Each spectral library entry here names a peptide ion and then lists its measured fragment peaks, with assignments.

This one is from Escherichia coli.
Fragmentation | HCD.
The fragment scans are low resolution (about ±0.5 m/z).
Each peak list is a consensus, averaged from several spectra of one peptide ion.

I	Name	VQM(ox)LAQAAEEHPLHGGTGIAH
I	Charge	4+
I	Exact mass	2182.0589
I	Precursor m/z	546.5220
211.21: 28.8% <b2-NH3>, 227.13: 44.8% <y2>, 228.14: 43.2%,
233.15: 44.8%, 261.26: 17.0%, 267.07: 20.2%,
375.27: 24.0% <b3 or y8 2+>, 480.34: 27.7% <y10 2+ or y5-H2O>, 488.34: 17.3% <b4>,
501.89: 19.5%, 517.67: 26.7%, 522.28: 20.2%,
536.53: 43.8%, 548.70: 34.4% <y11 2+>, 554.76: 31.5%,
559.32: 21.4% <b5>, 581.90: 33.6%, 604.64: 24.5%,
612.38: 24.3% <y7>, 636.07: 20.2%, 647.46: 39.5%,
648.41: 20.1%, 669.96: 18.3%, 671.53: 16.2%,
674.30: 23.4%, 677.58: 18.7%, 678.56: 39.4%,
683.15: 59.6%, 683.92: 25.7%, 713.67: 52.4% <y14 2+>,
749.20: 100.0% <y15 2+ or y8>, 784.28: 20.1%, 804.56: 66.0%,
805.42: 22.1%, 825.57: 22.7%, 826.58: 69.1%,
848.72: 57.8% <y17 2+>, 959.55: 51.9% <y10>, 960.50: 22.8% <y10 M+1>,
961.47: 19.1%
//
Reliability: 99%

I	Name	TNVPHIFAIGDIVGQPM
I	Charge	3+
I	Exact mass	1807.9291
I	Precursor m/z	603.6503
213.18: 8.1%, 248.10: 16.4%, 284.15: 2.9%,
358.16: 15.0% <y3-NH3>, 415.26: 9.1% <y4-NH3>, 467.37: 6.4%,
549.29: 11.3% <b5>, 566.32: 12.3%, 567.37: 7.1%,
583.51: 29.9% <b11 2+>, 631.57: 2.6%, 662.39: 17.7% <b6>,
663.46: 7.0% <b6 M+1>, 679.43: 8.6%, 792.47: 3.6% <b7-NH3>,
809.53: 14.3% <b7>, 851.51: 30.0%, 852.49: 13.0%,
862.46: 6.4% <b8-H2O>, 863.51: 10.1% <b8-NH3>, 880.51: 34.5% <b8>,
881.46: 14.9% <b8 M+1>, 993.54: 16.9% <b9>, 994.53: 12.3% <b9 M+1>,
1050.57: 4.3% <b10>, 1064.58: 6.3%, 1165.64: 100.0% <b11>,
1166.61: 56.8% <b11 M+1>, 1167.69: 18.0%, 1260.65: 3.5% <y12>,
1278.78: 32.1% <b12>, 1279.64: 16.8% <b12 M+1>
//
Reliability: 99%